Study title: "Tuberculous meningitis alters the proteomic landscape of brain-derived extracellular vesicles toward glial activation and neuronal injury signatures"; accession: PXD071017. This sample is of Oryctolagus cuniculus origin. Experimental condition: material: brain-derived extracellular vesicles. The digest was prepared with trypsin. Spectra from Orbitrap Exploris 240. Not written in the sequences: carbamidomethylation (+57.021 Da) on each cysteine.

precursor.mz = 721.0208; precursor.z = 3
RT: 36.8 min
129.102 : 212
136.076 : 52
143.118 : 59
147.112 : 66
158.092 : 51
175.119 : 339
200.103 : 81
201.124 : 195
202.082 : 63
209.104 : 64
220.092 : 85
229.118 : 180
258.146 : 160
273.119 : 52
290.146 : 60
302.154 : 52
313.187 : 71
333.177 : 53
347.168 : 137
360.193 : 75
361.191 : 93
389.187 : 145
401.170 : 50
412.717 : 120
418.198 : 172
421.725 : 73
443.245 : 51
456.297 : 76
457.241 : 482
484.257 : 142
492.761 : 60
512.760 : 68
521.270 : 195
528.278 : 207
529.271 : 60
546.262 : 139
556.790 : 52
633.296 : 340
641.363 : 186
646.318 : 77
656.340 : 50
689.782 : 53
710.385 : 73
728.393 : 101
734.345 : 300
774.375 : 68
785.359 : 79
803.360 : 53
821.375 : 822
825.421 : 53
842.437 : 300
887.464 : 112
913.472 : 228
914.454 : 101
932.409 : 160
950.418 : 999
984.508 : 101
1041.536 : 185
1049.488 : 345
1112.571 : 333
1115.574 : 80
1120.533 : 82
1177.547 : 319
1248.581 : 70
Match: KAEGAALSNAAGAVESTSQAGDR (very strong)
PTMs: none
Formula: C86H145N29O36
Calculated monoisotopic mass: 2160.0407 Da
Precursor error: -0.1 ppm
Bonds covered: 17 of 22
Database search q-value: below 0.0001
Source protein: Protein kinase C and casein kinase substrate in neurons protein 1 (PACSIN1, G1T140)
Location: 322-344
Protein's organism: Oryctolagus cuniculus
Measured neutral mass: 2160.041 Da
Residues the ladder does not order: K1-A5, Q19-A20
Fragment annotation:
* 950.418 = y9
* 821.375 = y8
* 457.241 = b5
* 1049.488 = y10
* 633.296 = y6
* 175.119 = y1
* 1112.571 = b13
* 1177.547 = y12
* 842.437 = b9
* 734.345 = y7
* 913.472 = b10
* 528.278 = b6
* 521.270 = b12++
* 201.124 = int LS
* 641.363 = b7
* 1041.536 = b12
* 229.118 = int VE
* 932.409 = y9-H2O
* 546.262 = y5
* 347.168 = y3
* 412.717 = b9-H2O++
* 984.508 = b11
* 728.393 = b8
* 1120.533 = y11
* 200.103 = int QA
* 421.725 = b9++
* 710.385 = b8-H2O
* 313.187 = int GAAL
* 1248.581 = y13
* 512.760 = b12-NH3++
* 202.082 = int SN
* 290.146 = y2
* 492.761 = b11++
* 803.360 = y8-H2O
* 273.119 = y2-NH3
* 556.790 = b13++
* 158.092 = y1-NH3